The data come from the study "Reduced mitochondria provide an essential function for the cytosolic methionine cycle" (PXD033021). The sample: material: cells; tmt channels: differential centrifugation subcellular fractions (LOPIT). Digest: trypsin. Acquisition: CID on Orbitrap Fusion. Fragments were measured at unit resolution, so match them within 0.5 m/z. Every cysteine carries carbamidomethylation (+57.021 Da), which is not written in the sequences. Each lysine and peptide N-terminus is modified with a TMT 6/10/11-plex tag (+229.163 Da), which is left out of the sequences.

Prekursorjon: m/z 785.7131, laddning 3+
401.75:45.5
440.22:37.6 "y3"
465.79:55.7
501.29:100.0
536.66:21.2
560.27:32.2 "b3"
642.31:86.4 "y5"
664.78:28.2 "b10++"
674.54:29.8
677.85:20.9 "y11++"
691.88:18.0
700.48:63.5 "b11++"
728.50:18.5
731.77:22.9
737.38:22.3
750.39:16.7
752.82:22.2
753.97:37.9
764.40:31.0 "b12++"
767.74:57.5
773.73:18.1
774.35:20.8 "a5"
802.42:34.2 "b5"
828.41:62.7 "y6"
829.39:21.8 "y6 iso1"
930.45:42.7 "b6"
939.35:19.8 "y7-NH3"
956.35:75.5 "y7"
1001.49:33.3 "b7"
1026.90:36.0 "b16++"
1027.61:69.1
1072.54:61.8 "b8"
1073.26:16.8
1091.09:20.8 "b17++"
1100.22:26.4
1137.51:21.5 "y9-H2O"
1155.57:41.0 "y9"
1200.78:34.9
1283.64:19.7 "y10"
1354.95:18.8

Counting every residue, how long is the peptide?
Number of residues: 18.

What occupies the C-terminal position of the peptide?
That is arginine (R).

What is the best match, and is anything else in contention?
MAQNQQAAQQAQWSDHQR 99%

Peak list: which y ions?
y3, y5, y6, y7, y9, y10 and y11.

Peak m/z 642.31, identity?
The peak at m/z 642.31 belongs to y5, i.e. the last 5 residues (SDHQR), charge 1+.

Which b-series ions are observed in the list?
b3, b5, b6, b7, b8, b10, b11, b12, b16 and b17.

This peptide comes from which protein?
Uncharacterized protein (PAPYR_2357, A0ABQ8UQ68), residues 287 to 304.